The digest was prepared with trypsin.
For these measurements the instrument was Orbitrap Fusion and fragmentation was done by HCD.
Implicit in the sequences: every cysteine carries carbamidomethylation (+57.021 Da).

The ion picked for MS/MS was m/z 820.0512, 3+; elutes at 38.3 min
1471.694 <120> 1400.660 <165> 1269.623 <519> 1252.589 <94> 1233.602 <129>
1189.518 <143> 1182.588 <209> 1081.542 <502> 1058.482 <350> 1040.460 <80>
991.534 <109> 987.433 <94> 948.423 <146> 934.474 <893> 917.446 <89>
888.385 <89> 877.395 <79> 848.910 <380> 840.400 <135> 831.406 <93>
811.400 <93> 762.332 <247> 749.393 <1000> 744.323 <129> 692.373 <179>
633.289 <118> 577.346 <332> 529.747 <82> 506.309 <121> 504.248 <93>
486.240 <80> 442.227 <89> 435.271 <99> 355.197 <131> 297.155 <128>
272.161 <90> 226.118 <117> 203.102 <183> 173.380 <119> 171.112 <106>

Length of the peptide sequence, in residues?
Residues: 23.

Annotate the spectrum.
y3 435.271
y4 506.309
y5 577.346
y6 692.373
y7 749.393
y9 934.474
y10 1081.542
y11 1182.588
y12 1269.623
y13 1400.660
y14 1471.694
y16++ 848.910
b2 171.112
b3 272.161
b5 504.248
b6 633.289
b7 762.332
b9 987.433
b10 1058.482
b11 1189.518
y9-NH3 917.446
y12-NH3 1252.589
y16-NH3++ 840.400
b4-H2O 355.197
b5-H2O 486.240
b7-H2O 744.323
b10-H2O 1040.460
TT internal 203.102
PQ internal 226.118
PQA internal 297.155

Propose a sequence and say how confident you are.
AVTTMEEPQAMSTFNAGDAAFLR
Confidence: 99%

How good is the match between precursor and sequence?
The error is +0.5 ppm relative to the theoretical m/z of 820.0508.